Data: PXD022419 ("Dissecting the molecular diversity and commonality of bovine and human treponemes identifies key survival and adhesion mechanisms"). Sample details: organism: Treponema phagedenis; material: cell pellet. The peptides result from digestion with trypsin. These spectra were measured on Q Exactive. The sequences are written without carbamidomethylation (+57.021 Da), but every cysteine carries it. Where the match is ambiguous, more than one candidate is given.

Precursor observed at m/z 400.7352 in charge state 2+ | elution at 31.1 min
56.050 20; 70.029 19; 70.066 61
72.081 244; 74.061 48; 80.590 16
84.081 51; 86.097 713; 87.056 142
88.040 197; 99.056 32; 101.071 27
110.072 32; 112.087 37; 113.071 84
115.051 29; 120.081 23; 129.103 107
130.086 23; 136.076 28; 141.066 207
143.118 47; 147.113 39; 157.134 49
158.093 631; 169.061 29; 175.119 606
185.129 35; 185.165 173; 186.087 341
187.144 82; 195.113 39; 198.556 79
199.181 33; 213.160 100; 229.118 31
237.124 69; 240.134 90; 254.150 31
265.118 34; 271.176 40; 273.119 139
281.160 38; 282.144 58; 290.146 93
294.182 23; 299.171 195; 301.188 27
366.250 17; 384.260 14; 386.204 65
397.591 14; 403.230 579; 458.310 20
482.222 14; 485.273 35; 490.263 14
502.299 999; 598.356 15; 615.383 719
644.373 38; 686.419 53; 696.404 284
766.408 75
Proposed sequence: NALVIDR, 99%
Calculated mass: 799.4552 Da | Precursor mass error: +0.8 ppm | Intensity explained: 77% | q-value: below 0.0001
Fragment matches: imm(V) at 72.081 | imm(L/I) at 86.097 | a1 at 87.056 | imm(D) at 88.040 | imm(R-NH3) at 112.087 | int AL-CO at 157.134 | a2 at 158.093 | b2-NH3 at 169.061 | y1 at 175.119 | int AL at 185.129 | int LV-CO at 185.165 | b2 at 186.087 | int LV at 213.160 | int ID at 229.118 | a3 at 271.176 | y2-NH3 at 273.119 | b3-H2O at 281.160 | b3-NH3 at 282.144 | y2 at 290.146 | b3 at 299.171 | y3-NH3 at 386.204 | y3 at 403.230 | y4-NH3 at 485.273 | y4 at 502.299 | y5-NH3 at 598.356 | y5 at 615.383 | y6 at 686.419